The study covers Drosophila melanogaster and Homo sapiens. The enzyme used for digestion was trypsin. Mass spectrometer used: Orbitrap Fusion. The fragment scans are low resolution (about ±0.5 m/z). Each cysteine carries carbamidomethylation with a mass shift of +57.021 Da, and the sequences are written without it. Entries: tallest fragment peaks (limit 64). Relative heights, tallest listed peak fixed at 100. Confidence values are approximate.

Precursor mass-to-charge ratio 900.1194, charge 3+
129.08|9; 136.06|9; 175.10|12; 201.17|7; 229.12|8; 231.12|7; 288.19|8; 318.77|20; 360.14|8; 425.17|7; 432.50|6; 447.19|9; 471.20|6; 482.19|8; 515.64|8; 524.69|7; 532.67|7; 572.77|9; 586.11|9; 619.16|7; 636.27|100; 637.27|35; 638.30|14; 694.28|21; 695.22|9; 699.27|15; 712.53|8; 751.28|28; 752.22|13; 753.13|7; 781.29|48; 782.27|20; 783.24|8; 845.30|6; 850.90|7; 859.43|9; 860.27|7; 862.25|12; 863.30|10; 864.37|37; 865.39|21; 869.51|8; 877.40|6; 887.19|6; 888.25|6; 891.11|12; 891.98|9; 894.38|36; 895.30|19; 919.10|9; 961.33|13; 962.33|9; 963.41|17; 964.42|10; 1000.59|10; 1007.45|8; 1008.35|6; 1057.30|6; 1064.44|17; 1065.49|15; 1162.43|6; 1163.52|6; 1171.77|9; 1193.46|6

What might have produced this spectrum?
NNKNDIYVSNITEETVLDPNHLR (0.99)

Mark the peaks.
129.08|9 ?; 136.06|9 immonium Y; 175.10|12 y1; 201.17|7 ?; 229.12|8 b2; 231.12|7 ?; 288.19|8 y2; 318.77|20 y5++; 360.14|8 ?; 425.17|7 y3; 432.50|6 ?; 447.19|9 ?; 471.20|6 b4; 482.19|8 y8++; 515.64|8 ?; 524.69|7 b9++; 532.67|7 y9++; 572.77|9 ?; 586.11|9 b5; 619.16|7 y5-NH3; 636.27|100 y5; 637.27|35 y5 M+1; 638.30|14 ?; 694.28|21 ?; 695.22|9 ?; 699.27|15 b6; 712.53|8 y12++; 751.28|28 y6; 752.22|13 y6 M+1; 753.13|7 ?; 781.29|48 y20+++; 782.27|20 ?; 783.24|8 ?; 845.30|6 b7-NH3; 850.90|7 ?; 859.43|9 b15-H2O++; 860.27|7 ?; 862.25|12 b7 or y22+++; 863.30|10 ?; 864.37|37 y7; 865.39|21 y7 M+1; 869.51|8 y15++; 877.40|6 ?; 887.19|6 ?; 888.25|6 ?; 891.11|12 ?; 891.98|9 ?; 894.38|36 parent-H2O+++; 895.30|19 ?; 919.10|9 y16++; 961.33|13 b8; 962.33|9 b8 M+1; 963.41|17 y8; 964.42|10 y8 M+1; 1000.59|10 y17++; 1007.45|8 ?; 1008.35|6 ?; 1057.30|6 ?; 1064.44|17 y9; 1065.49|15 y9 M+1; 1162.43|6 b10; 1163.52|6 ?; 1171.77|9 y20++; 1193.46|6 y10